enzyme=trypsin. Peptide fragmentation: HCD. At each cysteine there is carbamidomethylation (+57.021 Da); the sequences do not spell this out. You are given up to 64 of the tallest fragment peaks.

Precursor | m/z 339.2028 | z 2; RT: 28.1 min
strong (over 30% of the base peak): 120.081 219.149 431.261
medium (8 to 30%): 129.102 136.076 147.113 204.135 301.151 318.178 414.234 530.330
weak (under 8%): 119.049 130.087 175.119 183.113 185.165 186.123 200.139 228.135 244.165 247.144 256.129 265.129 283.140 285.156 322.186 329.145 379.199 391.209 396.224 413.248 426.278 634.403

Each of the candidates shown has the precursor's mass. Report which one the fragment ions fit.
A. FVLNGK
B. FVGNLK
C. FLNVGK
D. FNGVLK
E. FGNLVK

FVLNGK, candidate A. The counts of b and y ions that match are 6 for A, 4 for B, 3 for C, 2 for D and 2 for E.

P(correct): 99%
Labelled peaks: Imm-F (120.08), y(4) (431.26), a(2) (219.15), y(2) (204.14), y(3) (318.18), y(5) (530.33), y(3)-17 (301.15), y(1)-18 (129.10), y(4)-17 (414.23), y(1) (147.11), b(2) (247.14), y(4)-18 (413.25), y(1)-17 (130.09), y(2)-18 (186.12), int(LN) (228.14), int(LNG) (285.16), int(LN-28) (200.14)